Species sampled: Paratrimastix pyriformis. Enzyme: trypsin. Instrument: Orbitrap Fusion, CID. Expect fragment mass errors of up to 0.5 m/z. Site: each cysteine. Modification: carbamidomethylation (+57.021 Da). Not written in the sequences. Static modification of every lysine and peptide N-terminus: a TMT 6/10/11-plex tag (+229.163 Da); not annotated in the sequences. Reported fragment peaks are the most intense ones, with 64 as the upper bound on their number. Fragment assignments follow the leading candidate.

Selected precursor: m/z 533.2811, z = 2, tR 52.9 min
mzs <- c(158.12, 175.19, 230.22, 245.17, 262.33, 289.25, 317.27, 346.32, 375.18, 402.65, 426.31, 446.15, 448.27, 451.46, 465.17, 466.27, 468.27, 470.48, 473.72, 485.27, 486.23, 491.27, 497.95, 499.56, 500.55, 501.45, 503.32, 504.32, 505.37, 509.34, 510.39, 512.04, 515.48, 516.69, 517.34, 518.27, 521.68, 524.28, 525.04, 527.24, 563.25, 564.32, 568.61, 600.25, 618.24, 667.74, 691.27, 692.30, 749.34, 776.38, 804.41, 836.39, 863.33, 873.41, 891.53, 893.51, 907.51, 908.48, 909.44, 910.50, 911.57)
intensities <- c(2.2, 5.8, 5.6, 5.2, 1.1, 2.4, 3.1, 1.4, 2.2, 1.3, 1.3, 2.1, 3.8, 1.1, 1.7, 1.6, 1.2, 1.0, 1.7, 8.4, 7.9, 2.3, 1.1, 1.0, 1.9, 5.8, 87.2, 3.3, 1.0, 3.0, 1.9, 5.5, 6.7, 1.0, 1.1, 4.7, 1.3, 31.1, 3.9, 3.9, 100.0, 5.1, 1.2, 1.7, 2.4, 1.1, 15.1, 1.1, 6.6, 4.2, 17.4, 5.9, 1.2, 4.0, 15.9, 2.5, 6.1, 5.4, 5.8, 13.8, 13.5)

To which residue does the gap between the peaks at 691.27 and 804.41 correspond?
A difference of 113.14 is observed; it matches leucine or isoleucine (L/I), residue mass 113.08.

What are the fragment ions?
158.12 = y1-NH3; 175.19 = y1; 245.17 = y2-NH3; 289.25 = a1; 317.27 = b1; 448.27 = b2; 485.27 = y4-H2O; 503.32 = y4; 504.32 = y4 13C; 524.28 = parent-H2O(2+); 563.25 = b3; 564.32 = b3 13C; 618.24 = y5; 691.27 = b4; 692.30 = b4 13C; 749.34 = y6; 776.38 = a5; 804.41 = b5; 873.41 = b6-H2O; 891.53 = b6

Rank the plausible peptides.
SMDQLSR
Reliability: confident

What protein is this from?
Uncharacterized protein (PAPYR_5478, A0ABQ8UHK7), residues 1027 to 1033 (shared; other genes: 40).

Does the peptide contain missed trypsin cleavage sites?
None were missed.

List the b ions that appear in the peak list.
b1, b2, b3, b4, b5 and b6.

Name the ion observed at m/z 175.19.
m/z 175.19 is due to y1, that is, the last residue (R), charge 1+.